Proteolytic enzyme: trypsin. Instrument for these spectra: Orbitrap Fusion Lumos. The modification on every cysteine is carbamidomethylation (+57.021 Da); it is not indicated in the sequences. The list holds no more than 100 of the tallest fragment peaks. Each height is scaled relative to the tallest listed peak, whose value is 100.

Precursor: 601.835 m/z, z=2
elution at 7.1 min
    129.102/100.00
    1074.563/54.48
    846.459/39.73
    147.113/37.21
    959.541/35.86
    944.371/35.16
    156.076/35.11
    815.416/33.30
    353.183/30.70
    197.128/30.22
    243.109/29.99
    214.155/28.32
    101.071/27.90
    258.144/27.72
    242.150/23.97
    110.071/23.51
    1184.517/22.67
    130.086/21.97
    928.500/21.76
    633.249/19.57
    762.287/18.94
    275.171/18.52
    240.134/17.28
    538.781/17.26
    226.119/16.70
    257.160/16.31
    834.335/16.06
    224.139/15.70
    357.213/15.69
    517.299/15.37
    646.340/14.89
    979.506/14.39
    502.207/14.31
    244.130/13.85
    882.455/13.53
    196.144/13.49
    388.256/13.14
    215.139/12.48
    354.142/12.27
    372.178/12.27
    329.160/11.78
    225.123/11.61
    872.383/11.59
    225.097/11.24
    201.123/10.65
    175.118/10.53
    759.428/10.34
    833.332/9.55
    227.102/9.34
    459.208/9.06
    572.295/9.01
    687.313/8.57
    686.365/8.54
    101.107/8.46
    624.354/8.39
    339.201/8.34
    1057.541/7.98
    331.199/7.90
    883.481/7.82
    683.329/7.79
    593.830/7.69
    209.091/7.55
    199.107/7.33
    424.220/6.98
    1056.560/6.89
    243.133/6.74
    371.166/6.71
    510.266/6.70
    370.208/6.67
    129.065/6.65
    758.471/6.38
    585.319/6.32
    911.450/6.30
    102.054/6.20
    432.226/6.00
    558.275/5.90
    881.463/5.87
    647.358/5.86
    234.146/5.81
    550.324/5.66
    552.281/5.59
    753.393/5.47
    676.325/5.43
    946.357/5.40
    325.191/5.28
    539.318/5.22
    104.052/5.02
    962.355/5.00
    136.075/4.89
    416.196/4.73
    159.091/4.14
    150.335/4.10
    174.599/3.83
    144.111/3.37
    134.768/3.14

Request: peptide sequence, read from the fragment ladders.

Since the precursor at m/z 601.835 has charge 2+, its neutral mass is 1201.655 Da.

y ions: C-terminus first, starting mass water plus a proton (19.018):
y1 147.113: +128.095 = K
y2 275.171: +128.058 = Q
y3 388.256: +113.085 = L/I
y4 517.299: +129.043 = E
y5 646.340: +129.041 = E
y6 759.428: +113.088 = L/I
y7 846.459: +87.031 = S
y8 959.541: +113.082 = L/I
y9 1074.563: +115.022 = D
Subtracting the last y ion from MH+: 128.10 = K

The b-ion series, read from the N-terminus, with a start of 1.007 (one proton):
b2 244.130: +243.123 = a gap that could be D + K, or R + S
b3 357.213: +113.083 = L/I
b? 686.365: +329.152 = an open gap
b? 815.416: +129.051 = E
b? 928.500: +113.084 = L/I
b? 1056.560: +128.060 = Q
What is left from the last b ion to MH+ less water: 128.09 = K

Spectrum assigned to KDLSLEEIQK (calc. 1201.655 Da). Caveat: nothing in these steps tells L from I.

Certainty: 99%
Peak annotations:
mz,ion
101.071,imm. Q
101.107,a1
102.054,imm. E
129.102,y1-H2O
130.086,y1-NH3
147.113,y1
226.119,b2-H2O
227.102,b2-NH3
244.130,b2
257.160,y2-H2O
258.144,y2-NH3
275.171,y2
339.201,b3-H2O
357.213,b3
372.178,int LEE
388.256,y3
459.208,int SLEE
517.299,y4
539.318,b5-H2O
646.340,y5
686.365,b6
759.428,y6
815.416,b7
846.459,y7
928.500,b8
959.541,y8
1056.560,b9
1057.541,y9-NH3
1074.563,y9